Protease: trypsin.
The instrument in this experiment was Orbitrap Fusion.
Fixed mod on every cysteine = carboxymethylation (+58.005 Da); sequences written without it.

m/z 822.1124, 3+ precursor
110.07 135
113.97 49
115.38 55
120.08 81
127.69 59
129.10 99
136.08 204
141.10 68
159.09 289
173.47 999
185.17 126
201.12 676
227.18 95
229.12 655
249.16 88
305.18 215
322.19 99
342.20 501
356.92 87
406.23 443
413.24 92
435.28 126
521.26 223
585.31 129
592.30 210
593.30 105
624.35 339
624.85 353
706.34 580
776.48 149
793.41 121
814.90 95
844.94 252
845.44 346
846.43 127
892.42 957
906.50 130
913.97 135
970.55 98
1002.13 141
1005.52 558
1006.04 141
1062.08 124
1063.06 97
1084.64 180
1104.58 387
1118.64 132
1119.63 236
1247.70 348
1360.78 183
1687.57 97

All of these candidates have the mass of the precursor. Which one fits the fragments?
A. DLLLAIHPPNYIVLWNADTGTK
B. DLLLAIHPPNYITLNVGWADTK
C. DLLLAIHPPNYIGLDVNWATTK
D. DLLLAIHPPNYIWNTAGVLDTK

Best fit: A

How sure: almost certain, 99%
Matched peaks: {"immonium H": 110.07, "y1-H2O": 129.10, "immonium Y": 136.08, "immonium W": 159.09, "a2": 201.12, "internal LL": 227.18, "b2": 229.12, "y3": 305.18, "internal AIH": 322.19, "b3": 342.20, "y4": 406.23, "internal LAIH": 435.28, "y5": 521.26, "internal PPNYI": 585.31, "y6": 592.30, "b11^2+": 624.35, "b11^2+ M+1": 624.85, "y7": 706.34, "b7": 776.48, "y15^2+": 844.94, "y15^2+ M+1": 845.44, "y8": 892.42, "y9": 1005.52, "y19^2+": 1062.08, "b10": 1084.64, "y10": 1104.58, "y20^2+": 1118.64, "b11": 1247.70, "b12": 1360.78}